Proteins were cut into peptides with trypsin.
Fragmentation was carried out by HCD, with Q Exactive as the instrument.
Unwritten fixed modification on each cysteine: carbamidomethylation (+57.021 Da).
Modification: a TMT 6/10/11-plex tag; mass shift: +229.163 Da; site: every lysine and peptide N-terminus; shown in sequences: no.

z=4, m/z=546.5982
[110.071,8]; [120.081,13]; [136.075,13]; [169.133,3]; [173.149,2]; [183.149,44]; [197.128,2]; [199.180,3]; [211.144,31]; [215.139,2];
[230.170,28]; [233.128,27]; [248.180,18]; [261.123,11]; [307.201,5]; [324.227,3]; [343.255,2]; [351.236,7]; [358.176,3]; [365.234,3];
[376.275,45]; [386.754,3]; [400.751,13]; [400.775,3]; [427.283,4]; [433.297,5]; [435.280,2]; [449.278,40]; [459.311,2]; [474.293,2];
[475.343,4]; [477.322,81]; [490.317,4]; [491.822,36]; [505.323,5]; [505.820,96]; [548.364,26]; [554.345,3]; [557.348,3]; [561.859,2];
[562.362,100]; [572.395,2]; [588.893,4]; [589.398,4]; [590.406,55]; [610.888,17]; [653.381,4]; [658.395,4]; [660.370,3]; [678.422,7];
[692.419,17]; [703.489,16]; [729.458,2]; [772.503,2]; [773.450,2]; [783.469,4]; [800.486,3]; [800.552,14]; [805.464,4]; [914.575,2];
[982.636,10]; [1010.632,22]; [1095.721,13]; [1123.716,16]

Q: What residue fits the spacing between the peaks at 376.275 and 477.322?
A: The peaks are 101.047 apart, matching threonine (T) with residue mass 101.048.

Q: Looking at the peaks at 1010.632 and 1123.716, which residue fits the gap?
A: Peak-to-peak difference 113.084; matches leucine or isoleucine (L/I), residue mass 113.084.

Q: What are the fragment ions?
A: {"376.275": "y1+", "477.322": "y2+", "590.406": "y3+", "703.489": "y4+", "400.775": "y5++", "729.458": "b4+", "365.234": "b4++", "400.751": "b5++", "449.278": "b6++", "1010.632": "b7+", "505.820": "b7++", "1123.716": "b8+", "562.362": "b8++", "610.888": "b9++", "692.419": "b10++", "459.311": "y2-H2O+", "572.395": "y3-H2O+", "783.469": "b5-NH3+", "982.636": "a7+", "1095.721": "a8+", "169.133": "internal PV-CO", "183.149": "internal PL-CO", "197.128": "internal PV", "211.144": "internal PL", "215.139": "internal IT", "233.128": "internal PY-CO", "261.123": "internal PY", "324.227": "internal PLI", "358.176": "internal PYP", "120.081": "immonium F", "136.075": "immonium Y", "230.170": "cleaved tag"}

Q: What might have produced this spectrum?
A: RFPVAPLIPYPLITK (near certain, 99%)

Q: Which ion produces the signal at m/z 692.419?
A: m/z 692.419 is b10++: the first 10 residues (RFPVAPLIPY), charge 2+.

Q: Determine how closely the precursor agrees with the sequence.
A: Theoretical m/z = 546.5985, thus error = -0.5 ppm.